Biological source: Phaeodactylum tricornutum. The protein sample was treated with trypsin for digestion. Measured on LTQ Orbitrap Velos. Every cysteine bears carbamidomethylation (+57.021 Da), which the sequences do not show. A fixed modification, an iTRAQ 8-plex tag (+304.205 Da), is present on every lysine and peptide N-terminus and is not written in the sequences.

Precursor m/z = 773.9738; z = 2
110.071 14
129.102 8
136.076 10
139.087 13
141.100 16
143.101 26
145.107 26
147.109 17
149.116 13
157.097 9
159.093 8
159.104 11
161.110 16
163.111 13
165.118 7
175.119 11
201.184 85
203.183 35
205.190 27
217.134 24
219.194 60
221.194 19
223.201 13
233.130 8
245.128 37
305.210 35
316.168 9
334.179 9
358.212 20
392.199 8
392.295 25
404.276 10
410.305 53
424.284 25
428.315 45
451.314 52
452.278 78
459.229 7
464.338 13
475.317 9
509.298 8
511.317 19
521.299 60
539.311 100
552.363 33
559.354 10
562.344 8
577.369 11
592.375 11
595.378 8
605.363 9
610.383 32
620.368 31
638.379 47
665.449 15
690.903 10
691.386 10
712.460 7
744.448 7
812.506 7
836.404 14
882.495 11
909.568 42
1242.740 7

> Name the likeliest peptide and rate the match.
1. FSVPFLTK, near certain, 99%

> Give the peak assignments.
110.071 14 ?
129.102 8 ?
136.076 10 ?
139.087 13 ?
141.100 16 ?
143.101 26 ?
145.107 26 ?
147.109 17 ?
149.116 13 ?
157.097 9 ?
159.093 8 ?
159.104 11 ?
161.110 16 ?
163.111 13 ?
165.118 7 ?
175.119 11 ?
201.184 85 ?
203.183 35 ?
205.190 27 ?
217.134 24 ?
219.194 60 ?
221.194 19 ?
223.201 13 ?
233.130 8 ?
245.128 37 ?
305.210 35 whole tag
316.168 9 ?
334.179 9 ?
358.212 20 int. PFL
392.199 8 ?
392.295 25 ?
404.276 10 ?
410.305 53 ?
424.284 25 a1
428.315 45 ?
451.314 52 y1
452.278 78 b1
459.229 7 ?
464.338 13 ?
475.317 9 ?
509.298 8 ?
511.317 19 a2
521.299 60 b2-H2O
539.311 100 b2
552.363 33 y2
559.354 10 ?
562.344 8 ?
577.369 11 ?
592.375 11 ?
595.378 8 ?
605.363 9 ?
610.383 32 a3
620.368 31 b3-H2O
638.379 47 b3
665.449 15 y3
690.903 10 ?
691.386 10 ?
712.460 7 ?
744.448 7 ?
812.506 7 y4
836.404 14 ?
882.495 11 b5
909.568 42 y5
1242.740 7 ?

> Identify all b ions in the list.
b1, b2, b3 and b5.

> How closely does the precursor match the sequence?
-3.2 ppm, based on a calculated m/z of 773.9763.

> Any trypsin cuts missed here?
No missed cleavages.

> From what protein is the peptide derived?
Tryptophan-rich sensory protein (PTTT1_LOCUS35240, A0A8J9TS82), residues 101 to 108.